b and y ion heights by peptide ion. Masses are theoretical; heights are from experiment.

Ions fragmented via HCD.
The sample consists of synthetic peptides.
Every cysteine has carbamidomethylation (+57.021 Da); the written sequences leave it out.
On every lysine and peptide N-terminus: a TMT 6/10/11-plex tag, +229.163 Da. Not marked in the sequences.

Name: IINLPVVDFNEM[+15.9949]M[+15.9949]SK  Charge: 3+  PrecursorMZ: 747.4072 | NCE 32
[683.465, 100%] [b4+]|[879.586, 47%] [b6+]|[463.308, 40%] [y2+]|[1093.682, 36%] [b8+]|[570.381, 32%] [b3+]|[610.343, 25%] [y3+]|[376.276, 24%] [y1+]|[978.655, 21%] [b7+]|[379.193, 13%] [y4++]|[757.379, 12%] [y4+]|
[886.421, 10%] [y5+]|[1240.750, 9%] [b9+]|[343.254, 8%] [b1+]|[456.338, 8%] [b2+]|[1000.464, 7%] [y6+]|[500.736, 6%] [y6++]|[1262.559, 6%] [y8+]|[1354.793, 5%] [b10+]|[1483.836, 4%] [b11+]|[305.675, 3%] [y3++]|
[443.714, 3%] [y5++]|[574.270, 3%] [y7++]|[780.518, 3%] [b5+]|[1147.532, 2%] [y7+]|[1361.628, 2%] [y9+]

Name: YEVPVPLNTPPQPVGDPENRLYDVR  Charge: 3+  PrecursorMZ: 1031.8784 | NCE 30
[274.187, 100%] [y2+]|[581.304, 73%] [y9++]|[621.345, 27%] [b3+]|[817.466, 23%] [b5+]|[1410.724, 23%] [b23++]|[522.276, 19%] [b2+]|[1237.145, 15%] [y22++]|[1161.601, 12%] [y9+]|[1242.693, 12%] [b9+]|[175.119, 8%] [y1+]|
[926.471, 8%] [y16++]|[1139.085, 8%] [y20++]|[1933.027, 8%] [b16+]|[393.234, 4%] [b1+]|[468.257, 4%] [y7++]|[1141.646, 4%] [b8+]

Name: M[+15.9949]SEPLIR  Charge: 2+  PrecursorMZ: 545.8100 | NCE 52
[175.119, 100%] [y1+]|[498.340, 44%] [y4+]|[627.382, 13%] [y5+]|[288.203, 9%] [y2+]|[714.414, 9%] [y6+]|[593.280, 6%] [b3+]|[377.206, 4%] [b1+]|[464.238, 3%] [b2+]|[401.287, 1%] [y3+]

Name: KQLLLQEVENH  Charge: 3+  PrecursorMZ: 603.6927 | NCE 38
[156.077, 100%] [y1+]|[656.424, 56%] [b7++]|[591.902, 43%] [b6++]|[471.331, 40%] [b4++]|[527.873, 32%] [b5++]|[414.789, 24%] [b3++]|[270.120, 11%] [y2+]|[358.247, 10%] [b2++]|[705.958, 9%] [b8++]|[770.479, 7%] [b9++]|
[294.218, 6%] [b1++]|[587.428, 6%] [b1+]|[941.655, 5%] [b4+]|[399.162, 3%] [y3+]|[715.487, 3%] [b2+]|[827.501, 3%] [b10++]|[828.571, 3%] [b3+]|[1054.739, 3%] [b5+]|[498.231, 2%] [y4+]

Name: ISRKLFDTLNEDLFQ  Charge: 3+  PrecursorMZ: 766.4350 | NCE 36
[946.038, 100%] [b12++]|[147.076, 35%] [y1+]|[659.916, 33%] [b7++]|[294.145, 22%] [y2+]|[1002.580, 11%] [b13++]|[824.003, 8%] [b10++]|[888.525, 7%] [b11++]|[710.440, 5%] [b8++]|[766.982, 5%] [b9++]|[602.403, 3%] [b6++]|
[343.254, 2%] [b1+]|[528.868, 2%] [b5++]|[1076.114, 2%] [b14++]|[472.326, 1%] [b4++]

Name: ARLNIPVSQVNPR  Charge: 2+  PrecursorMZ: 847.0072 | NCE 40
[175.119, 100%] [y1+]|[272.172, 63%] [y2+]|[896.495, 55%] [y8+]|[604.869, 50%] [b9++]|[540.840, 27%] [b8++]|[447.790, 26%] [b6++]|[457.308, 25%] [b2+]|[711.425, 25%] [b11++]|[301.207, 24%] [b1+]|[497.324, 23%] [b7++]|
[684.435, 23%] [b4+]|[1236.706, 18%] [y11+]|[386.215, 16%] [y3+]|[654.404, 16%] [b10++]|[797.519, 16%] [b5+]|[1080.673, 16%] [b8+]|[1123.622, 16%] [y10+]|[1009.579, 13%] [y9+]|[1208.731, 13%] [b9+]|[485.283, 12%] [y4+]

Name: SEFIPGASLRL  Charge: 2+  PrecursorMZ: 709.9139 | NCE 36
[706.397, 100%] [b4+]|[593.313, 73%] [b3+]|[713.430, 69%] [y7+]|[446.245, 40%] [b2+]|[973.583, 22%] [y9+]|[317.202, 16%] [b1+]|[644.367, 16%] [b10++]|[860.472, 15%] [b6+]|[1102.625, 13%] [y10+]|[826.515, 11%] [y8+]|
[1018.541, 11%] [b8+]|[931.509, 9%] [b7+]|[288.203, 5%] [y2+]|[401.287, 5%] [y3+]|[616.378, 4%] [y6+]|[1131.625, 4%] [b9+]